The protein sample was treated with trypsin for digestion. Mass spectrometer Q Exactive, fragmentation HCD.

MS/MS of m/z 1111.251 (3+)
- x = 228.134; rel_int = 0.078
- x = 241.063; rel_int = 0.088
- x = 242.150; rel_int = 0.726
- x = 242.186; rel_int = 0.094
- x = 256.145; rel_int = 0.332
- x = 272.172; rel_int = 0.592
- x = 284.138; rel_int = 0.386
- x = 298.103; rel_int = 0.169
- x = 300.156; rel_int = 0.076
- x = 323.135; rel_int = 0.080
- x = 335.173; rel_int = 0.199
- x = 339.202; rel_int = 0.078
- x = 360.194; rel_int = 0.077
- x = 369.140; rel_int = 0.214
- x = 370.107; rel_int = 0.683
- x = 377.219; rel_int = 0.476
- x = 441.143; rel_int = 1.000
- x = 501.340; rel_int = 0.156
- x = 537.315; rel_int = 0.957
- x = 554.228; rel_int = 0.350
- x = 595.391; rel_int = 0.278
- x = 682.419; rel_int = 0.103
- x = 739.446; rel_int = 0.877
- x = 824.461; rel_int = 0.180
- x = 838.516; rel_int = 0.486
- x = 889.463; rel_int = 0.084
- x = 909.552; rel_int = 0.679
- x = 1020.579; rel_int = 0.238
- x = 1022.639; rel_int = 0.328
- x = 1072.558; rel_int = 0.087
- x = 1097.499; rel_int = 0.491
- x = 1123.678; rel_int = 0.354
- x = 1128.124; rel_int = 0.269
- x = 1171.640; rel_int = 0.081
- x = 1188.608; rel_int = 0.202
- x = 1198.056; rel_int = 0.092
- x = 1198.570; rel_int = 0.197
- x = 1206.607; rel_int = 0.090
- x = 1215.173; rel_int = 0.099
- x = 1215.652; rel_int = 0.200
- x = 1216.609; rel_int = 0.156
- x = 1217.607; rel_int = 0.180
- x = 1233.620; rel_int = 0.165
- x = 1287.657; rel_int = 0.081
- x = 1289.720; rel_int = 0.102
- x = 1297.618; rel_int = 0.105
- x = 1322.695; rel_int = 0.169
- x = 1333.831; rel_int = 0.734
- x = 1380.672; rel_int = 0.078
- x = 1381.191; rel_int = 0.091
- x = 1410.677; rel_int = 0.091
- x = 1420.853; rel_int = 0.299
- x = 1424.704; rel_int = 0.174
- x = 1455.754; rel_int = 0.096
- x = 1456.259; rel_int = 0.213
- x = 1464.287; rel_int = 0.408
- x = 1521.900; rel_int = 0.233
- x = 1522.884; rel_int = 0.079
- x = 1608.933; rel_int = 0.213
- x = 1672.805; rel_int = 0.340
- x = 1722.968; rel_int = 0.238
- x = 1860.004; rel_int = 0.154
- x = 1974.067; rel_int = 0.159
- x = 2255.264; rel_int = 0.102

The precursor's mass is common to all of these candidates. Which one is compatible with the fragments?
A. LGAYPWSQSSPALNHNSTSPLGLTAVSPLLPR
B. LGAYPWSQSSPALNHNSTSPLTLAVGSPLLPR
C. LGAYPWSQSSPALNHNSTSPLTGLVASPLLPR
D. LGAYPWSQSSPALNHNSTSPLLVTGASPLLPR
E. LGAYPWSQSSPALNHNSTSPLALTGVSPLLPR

LGAYPWSQSSPALNHNSTSPLTLAVGSPLLPR, listed as B. Ion matches (b and y): 18 for A, 22 for B, 19 for C, 18 for D and 19 for E.

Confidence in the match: almost certain, 99%
Ion assignments:
272.172 y2+
595.391 y5+
682.419 y6+
739.446 y7+
838.516 y8+
909.552 y9+
1022.639 y10+
1123.678 y11+
1333.831 y13+
1420.853 y14+
1521.900 y15+
1608.933 y16+
1722.968 y17+
1860.004 y18+
1974.067 y19+
2255.264 y22+
1128.124 y22++
1171.640 y23++
1215.173 y24++
1322.695 y26++
1464.287 y28++
242.150 b3+
1455.754 y28-NH3++
228.134 internal LN
256.145 internal PW-CO
284.138 internal PW
1456.259 y28-NH3++ iso1